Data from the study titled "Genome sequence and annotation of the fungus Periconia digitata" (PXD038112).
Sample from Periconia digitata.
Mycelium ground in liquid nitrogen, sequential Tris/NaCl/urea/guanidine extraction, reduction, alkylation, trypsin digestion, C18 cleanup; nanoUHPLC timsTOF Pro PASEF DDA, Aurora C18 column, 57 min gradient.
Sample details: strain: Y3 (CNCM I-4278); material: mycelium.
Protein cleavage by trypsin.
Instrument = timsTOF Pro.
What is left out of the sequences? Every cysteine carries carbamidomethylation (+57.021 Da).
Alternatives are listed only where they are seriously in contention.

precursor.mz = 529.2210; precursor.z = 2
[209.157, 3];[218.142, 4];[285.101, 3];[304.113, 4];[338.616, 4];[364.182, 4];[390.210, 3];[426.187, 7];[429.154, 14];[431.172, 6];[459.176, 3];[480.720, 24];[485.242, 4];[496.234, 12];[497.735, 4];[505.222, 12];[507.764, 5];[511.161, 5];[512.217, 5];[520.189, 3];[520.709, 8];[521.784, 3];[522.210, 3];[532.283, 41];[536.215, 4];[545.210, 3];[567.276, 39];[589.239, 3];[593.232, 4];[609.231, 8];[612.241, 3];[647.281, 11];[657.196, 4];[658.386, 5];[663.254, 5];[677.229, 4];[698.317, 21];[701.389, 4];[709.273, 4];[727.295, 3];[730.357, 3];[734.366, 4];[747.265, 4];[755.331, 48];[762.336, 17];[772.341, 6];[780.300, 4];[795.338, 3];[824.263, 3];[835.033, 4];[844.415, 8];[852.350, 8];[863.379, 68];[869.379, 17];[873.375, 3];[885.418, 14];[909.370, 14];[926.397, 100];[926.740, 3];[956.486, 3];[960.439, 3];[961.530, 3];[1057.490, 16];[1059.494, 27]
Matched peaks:
y4: 496.234
y5 +A: 567.276
y6 +M: 698.317
y7 +G: 755.331
y8 +N: 869.379
y9 +G: 926.397
b7: 677.229
y3-NH3: 364.182
y8-NH3: 852.350
y8-H2O^2+: 426.187
y9-NH3: 909.370
b3-H2O: 285.101
precursor-NH3^2+: 520.709
Possible identities:
1. MGNGMADYAK: 0.99
PTMs: none | Elemental formula: C43H68N12O15S2 | Precursor mass error: -8.9 ppm | Bond coverage: 7 of 9 | Protein: Squalene synthase (PDIGIT_LOCUS9135, A0A9W4UHH5) | Neutral mass: 1056.427 Da